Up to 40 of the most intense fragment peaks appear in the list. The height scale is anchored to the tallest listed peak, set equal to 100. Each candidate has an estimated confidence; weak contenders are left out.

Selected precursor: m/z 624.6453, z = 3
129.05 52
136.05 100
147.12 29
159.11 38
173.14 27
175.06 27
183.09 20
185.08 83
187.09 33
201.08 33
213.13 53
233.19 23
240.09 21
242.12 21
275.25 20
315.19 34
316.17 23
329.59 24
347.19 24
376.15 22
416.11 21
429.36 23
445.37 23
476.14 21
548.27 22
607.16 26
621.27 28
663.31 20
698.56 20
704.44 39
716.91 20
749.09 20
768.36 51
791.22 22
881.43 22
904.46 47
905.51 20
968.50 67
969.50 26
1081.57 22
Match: DPYTGEQISLFQAM(+15.99)KK [0.99]
Formula: C83H130N20O27S
Precursor error: +0.3 ppm
Source protein: Plectin (Plec, Q9QXS1)
Organism: Mus musculus
Observed mass: 1870.914 Da
Order not fixed by the main ion series: D1-P2, G5-E6, Q12-M14
Peaks accounted for: 136.05 imm. Y | 185.08 a2 | 968.50 y8 | 213.13 b2 | 129.05 y1-H2O | 768.36 y6 | 904.46 b8 | 147.12 y1 | 621.27 y5 | 969.50 y8 M+1 | 881.43 y7 | 1081.57 y9 | 376.15 b3 | 791.22 b7 | 716.91 b13-H2O++ | 663.31 b6 | 749.09 y13++ | 905.51 b8 M+1 | 275.25 y2 | 698.56 y12++

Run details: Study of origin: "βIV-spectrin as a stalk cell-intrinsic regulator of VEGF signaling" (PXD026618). The sample was taken from Mus musculus. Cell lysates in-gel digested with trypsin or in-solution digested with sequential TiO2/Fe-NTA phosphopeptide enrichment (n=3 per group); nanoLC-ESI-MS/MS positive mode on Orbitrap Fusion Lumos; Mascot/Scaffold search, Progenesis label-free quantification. Source instrument: Orbitrap Fusion Lumos. The fragment scans are low resolution (about ±0.5 m/z).